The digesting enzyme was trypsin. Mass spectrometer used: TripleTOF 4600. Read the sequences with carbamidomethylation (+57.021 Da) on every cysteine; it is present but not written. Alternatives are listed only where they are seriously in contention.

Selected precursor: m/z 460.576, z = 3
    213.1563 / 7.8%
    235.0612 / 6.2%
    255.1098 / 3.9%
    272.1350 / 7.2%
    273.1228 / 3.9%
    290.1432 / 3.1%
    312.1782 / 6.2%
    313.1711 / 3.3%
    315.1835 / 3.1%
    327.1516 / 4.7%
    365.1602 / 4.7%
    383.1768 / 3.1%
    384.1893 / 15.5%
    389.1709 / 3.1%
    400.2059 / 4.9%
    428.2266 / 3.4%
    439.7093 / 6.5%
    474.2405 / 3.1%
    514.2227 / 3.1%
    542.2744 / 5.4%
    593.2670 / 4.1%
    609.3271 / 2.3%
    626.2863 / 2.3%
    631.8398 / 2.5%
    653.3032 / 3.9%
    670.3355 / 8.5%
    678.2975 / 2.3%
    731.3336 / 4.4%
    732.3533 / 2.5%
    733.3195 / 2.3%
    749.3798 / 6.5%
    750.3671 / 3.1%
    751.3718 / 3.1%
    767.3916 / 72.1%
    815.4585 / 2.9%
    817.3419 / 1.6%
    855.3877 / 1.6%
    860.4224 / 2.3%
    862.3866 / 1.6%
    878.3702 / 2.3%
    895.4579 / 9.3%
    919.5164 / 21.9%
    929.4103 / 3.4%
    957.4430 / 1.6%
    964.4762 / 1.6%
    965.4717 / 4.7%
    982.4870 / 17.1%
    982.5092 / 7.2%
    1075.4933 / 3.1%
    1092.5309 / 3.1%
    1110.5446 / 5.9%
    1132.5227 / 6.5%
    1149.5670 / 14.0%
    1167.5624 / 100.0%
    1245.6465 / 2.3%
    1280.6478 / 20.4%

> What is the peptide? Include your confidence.
  VIGQSQPQTEHR (confidence 99%)

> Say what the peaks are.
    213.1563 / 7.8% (b2)
    235.0612 / 6.2% (?)
    255.1098 / 3.9% (int. GQS-H2O)
    272.1350 / 7.2% (?)
    273.1228 / 3.9% (int. GQS)
    290.1432 / 3.1% (?)
    312.1782 / 6.2% (y2)
    313.1711 / 3.3% (?)
    315.1835 / 3.1% (?)
    327.1516 / 4.7% (y5-NH3^2)
    365.1602 / 4.7% (?)
    383.1768 / 3.1% (?)
    384.1893 / 15.5% (y6^2)
    389.1709 / 3.1% (?)
    400.2059 / 4.9% (?)
    428.2266 / 3.4% (?)
    439.7093 / 6.5% (y7-NH3^2)
    474.2405 / 3.1% (?)
    514.2227 / 3.1% (?)
    542.2744 / 5.4% (y4)
    593.2670 / 4.1% (?)
    609.3271 / 2.3% (?)
    626.2863 / 2.3% (?)
    631.8398 / 2.5% (?)
    653.3032 / 3.9% (y5-NH3)
    670.3355 / 8.5% (y5)
    678.2975 / 2.3% (?)
    731.3336 / 4.4% (?)
    732.3533 / 2.5% (?)
    733.3195 / 2.3% (?)
    749.3798 / 6.5% (y6-H2O)
    750.3671 / 3.1% (y6-NH3)
    751.3718 / 3.1% (?)
    767.3916 / 72.1% (y6)
    815.4585 / 2.9% (?)
    817.3419 / 1.6% (?)
    855.3877 / 1.6% (?)
    860.4224 / 2.3% (?)
    862.3866 / 1.6% (?)
    878.3702 / 2.3% (?)
    895.4579 / 9.3% (y7)
    919.5164 / 21.9% (?)
    929.4103 / 3.4% (?)
    957.4430 / 1.6% (?)
    964.4762 / 1.6% (y8-H2O)
    965.4717 / 4.7% (y8-NH3)
    982.4870 / 17.1% (y8)
    982.5092 / 7.2% (?)
    1075.4933 / 3.1% (?)
    1092.5309 / 3.1% (y9-H2O)
    1110.5446 / 5.9% (y9)
    1132.5227 / 6.5% (?)
    1149.5670 / 14.0% (y10-H2O)
    1167.5624 / 100.0% (y10)
    1245.6465 / 2.3% (?)
    1280.6478 / 20.4% (y11)

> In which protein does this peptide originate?
MGC68696 protein (cyp2j6l.L, Q6PAZ4), residues 334 to 345; number of other genes with the same peptide: 1.

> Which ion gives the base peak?
That peak, m/z 1167.5624, is y10: the last 10 residues (GQSQPQTEHR), charge 1+.

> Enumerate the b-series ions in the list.
b2.